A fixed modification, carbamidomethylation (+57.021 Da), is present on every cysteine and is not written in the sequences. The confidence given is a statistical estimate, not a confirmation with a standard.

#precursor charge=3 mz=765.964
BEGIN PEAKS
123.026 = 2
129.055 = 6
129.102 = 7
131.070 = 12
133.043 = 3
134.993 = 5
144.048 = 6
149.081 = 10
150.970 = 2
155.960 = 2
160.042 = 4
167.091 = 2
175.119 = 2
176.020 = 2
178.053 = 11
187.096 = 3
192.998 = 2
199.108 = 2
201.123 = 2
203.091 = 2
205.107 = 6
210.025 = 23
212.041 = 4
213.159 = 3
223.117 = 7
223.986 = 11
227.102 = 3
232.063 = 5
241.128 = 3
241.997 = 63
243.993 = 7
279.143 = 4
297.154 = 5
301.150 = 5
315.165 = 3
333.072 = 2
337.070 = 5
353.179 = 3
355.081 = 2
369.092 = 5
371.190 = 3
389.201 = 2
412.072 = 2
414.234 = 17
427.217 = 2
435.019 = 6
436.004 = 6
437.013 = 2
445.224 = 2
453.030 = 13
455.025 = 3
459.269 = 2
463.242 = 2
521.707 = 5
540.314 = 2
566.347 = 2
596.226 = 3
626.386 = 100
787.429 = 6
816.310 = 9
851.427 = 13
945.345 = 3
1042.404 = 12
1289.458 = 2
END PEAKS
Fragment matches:
133.043: imm C(cam)
175.119: y1
201.123: a2
521.707: y8++
596.226: y4
816.310: y6
945.345: y7
1042.404: y8
1289.458: y10
Best match: EVKCDM(+15.99)EVSCPEGYTCCR
Estimated probability: 0.90
Intensity explained: 9%
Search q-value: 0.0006
Species: Mus musculus
Residues whose order the peaks leave open: E1-V8, S9-C10, G13-Y14, T15-C17

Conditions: Species: Mus musculus. Experimental condition: material: testis lysate; treatment: immunoprecipitation with anti-SMG7. Enzyme: trypsin. For these measurements the instrument was LTQ Orbitrap Elite and fragmentation was done by HCD.